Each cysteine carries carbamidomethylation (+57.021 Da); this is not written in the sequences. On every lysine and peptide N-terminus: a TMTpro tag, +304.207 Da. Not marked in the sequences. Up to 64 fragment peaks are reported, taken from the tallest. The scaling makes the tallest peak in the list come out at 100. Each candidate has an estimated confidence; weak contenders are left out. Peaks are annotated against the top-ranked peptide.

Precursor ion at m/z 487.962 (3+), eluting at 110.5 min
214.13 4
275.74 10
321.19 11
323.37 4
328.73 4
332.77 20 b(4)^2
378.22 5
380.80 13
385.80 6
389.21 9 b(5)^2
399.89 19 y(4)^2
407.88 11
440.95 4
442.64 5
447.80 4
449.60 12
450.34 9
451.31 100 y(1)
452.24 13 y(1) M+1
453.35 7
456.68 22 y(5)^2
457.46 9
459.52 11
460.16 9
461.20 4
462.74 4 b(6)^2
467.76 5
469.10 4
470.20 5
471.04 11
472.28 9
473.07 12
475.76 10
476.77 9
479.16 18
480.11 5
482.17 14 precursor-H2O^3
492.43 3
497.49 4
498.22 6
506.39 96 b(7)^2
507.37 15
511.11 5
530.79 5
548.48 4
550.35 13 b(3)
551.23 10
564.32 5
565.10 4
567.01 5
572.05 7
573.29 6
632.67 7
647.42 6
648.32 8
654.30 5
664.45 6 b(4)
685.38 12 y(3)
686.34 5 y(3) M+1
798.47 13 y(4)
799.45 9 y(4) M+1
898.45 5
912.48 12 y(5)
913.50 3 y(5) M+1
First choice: GSTNLFSK (98%)
Mods: only the fixed ones
Calculated monoisotopic mass: 1460.8484 Da
Bonds covered: 5 of 7
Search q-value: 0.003
Protein: MAP/microtubule affinity-regulating kinase 3 (MARK3, P27448)
Observed mass: 1460.864 Da
Stretches of unproven order: G1-T3

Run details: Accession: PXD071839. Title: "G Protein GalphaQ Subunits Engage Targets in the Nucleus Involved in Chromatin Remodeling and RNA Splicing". The sample under study is from Homo sapiens. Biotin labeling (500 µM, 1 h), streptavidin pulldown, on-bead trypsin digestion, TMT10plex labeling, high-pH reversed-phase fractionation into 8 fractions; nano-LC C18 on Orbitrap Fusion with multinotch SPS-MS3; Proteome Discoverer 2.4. Enzyme used for proteolysis: trypsin. Instrument: Orbitrap Fusion, CID. Low-resolution MS/MS; allow 0.5 m/z on fragment masses.